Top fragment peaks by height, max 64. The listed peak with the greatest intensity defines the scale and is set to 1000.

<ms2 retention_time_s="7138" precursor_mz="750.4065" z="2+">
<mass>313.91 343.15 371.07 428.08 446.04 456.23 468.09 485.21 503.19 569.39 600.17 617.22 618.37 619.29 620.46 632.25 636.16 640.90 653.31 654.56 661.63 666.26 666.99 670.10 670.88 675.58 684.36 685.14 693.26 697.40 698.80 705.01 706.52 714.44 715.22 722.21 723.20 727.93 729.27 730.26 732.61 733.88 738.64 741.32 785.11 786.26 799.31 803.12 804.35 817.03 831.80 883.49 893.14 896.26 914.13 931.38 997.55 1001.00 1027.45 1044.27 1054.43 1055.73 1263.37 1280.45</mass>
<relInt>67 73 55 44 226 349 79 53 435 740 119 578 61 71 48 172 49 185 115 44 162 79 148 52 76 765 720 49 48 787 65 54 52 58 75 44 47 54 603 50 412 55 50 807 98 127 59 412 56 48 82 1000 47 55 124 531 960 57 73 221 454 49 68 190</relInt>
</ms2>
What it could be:
* (tmt)-LIIQWNGPESN	99%
Mods: a TMT 6/10/11-plex tag on the N-terminus; Monoisotopic mass: 1498.7983 Da; Precursor mass error: +0.1 ppm; Intensity explained: 61%; From protein: Villin-1 (Vil1, Q62468); Location: 173-183; Protein's organism: Mus musculus; Measured neutral mass: 1498.798 Da; Order not fixed by the main ion series: P8-E9, S10-N11
Fragment matches:
- 446.04: y4
- 503.19: y5
- 617.22: y6
- 803.12: y7
- 931.38: y8
- 1044.27: y9
- 343.15: b1
- 456.23: b2
- 569.39: b3
- 697.40: b4
- 883.49: b5
- 997.55: b6
- 1054.43: b7
- 1280.45: b9
- 485.21: y5-H2O
- 600.17: y6-NH3
- 785.11: y7-H2O
- 786.26: y7-NH3
- 1027.45: y9-NH3
- 741.32: precursor-H2O²⁺
- 618.37: y6 M+1

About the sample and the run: The sample was taken from Mus musculus. Protein cleavage by trypsin. Mass spectrometer Orbitrap Fusion Lumos, fragmentation CID. Low-resolution MS/MS; allow 0.5 m/z on fragment masses.